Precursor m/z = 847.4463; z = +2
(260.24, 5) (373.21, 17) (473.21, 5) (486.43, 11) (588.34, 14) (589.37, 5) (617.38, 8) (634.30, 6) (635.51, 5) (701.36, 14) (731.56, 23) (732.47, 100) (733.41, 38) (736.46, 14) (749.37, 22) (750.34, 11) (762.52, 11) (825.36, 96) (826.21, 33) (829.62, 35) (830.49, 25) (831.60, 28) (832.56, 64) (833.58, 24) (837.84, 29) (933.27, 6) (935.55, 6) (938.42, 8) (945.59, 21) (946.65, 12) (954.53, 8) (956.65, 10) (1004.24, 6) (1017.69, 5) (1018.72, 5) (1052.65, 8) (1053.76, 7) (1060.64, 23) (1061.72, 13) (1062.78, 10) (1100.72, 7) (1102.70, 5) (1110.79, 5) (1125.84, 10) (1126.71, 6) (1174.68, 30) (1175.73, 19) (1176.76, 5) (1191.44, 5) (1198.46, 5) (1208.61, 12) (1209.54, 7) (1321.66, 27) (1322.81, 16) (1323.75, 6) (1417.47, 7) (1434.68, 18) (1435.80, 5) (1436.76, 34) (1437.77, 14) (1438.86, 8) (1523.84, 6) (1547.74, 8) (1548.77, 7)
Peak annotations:
  260.24 y2+
  486.43 y4+
  731.56 y6+
  832.56 y7+
  945.59 y8+
  1060.64 y9+
  1174.68 y10+
  1436.76 y12+
  1523.84 y13+
  762.52 y13++
  634.30 b5+
  749.37 b6+
  1208.61 b10+
  1434.68 b12+
  1547.74 b13+
  1191.44 b10-NH3+
  935.55 a8+
  373.21 b3+ or y3+
  617.38 y5+ or b5-NH3+
  1321.66 b11+ or y11+
  750.34 b6+ isotope
  833.58 y7+ isotope
  946.65 y8+ isotope
  1061.72 y9+ isotope
  1175.73 y10+ isotope
  1209.54 b10+ isotope
  1435.80 b12+ isotope
  1437.77 y12+ isotope
  1548.77 b13+ isotope
Match: (cam)-LSDFNDITNMLLLK - likely

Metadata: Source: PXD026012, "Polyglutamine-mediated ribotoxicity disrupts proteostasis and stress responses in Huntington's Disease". Organisms in this study: Homo sapiens and Mus musculus. Recorded for this sample: method: CID, ion trap MS/MS peak list (MaxQuant). The proteins were cleaved with trypsin. Fragment tolerance: 0.5 m/z.